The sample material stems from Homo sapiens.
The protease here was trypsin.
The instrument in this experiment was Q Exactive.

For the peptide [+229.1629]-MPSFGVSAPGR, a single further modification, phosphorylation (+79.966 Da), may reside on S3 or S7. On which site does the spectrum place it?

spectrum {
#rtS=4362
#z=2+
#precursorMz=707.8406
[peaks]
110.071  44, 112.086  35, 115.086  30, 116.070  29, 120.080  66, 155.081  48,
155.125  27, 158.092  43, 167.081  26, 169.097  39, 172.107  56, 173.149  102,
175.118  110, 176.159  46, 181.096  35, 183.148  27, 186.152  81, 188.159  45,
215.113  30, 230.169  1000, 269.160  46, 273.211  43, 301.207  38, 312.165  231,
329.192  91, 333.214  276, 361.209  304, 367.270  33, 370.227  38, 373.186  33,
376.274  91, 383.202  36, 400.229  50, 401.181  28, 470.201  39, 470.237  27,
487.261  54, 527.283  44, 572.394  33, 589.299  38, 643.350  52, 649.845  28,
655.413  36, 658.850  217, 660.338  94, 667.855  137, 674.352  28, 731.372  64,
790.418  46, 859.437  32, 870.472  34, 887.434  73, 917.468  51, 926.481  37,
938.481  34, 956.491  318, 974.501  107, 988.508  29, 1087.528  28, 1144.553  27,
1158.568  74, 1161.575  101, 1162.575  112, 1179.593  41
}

S3 is the modified position, so the peptide reads [+229.1629]-MPS[+79.9663]FGVSAPGR. Placement on S3 fits y5 at 487.261, y7 at 643.350 and y8 at 790.418; placement on S7 does not.

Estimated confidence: very high
Interpreted peaks:
230.169,whole tag
956.491,y10-H3PO4
361.209,b1
333.214,a1
312.165,y3-NH3
658.850,prec-H3PO4^2
175.118,y1
329.192,y3
120.080,imm. F
731.372,b5-H3PO4
487.261,y5
643.350,y7
917.468,b7-H3PO4
400.229,y4
155.081,int. PG
790.418,y8
527.283,b3-H3PO4
158.092,y1-NH3
169.097,int. AP
383.202,y4-NH3
112.086,imm. R-NH3
859.437,y9-H3PO4
215.113,y2-NH3
988.508,b8-H3PO4
674.352,b4-H3PO4
470.237,y5-NH3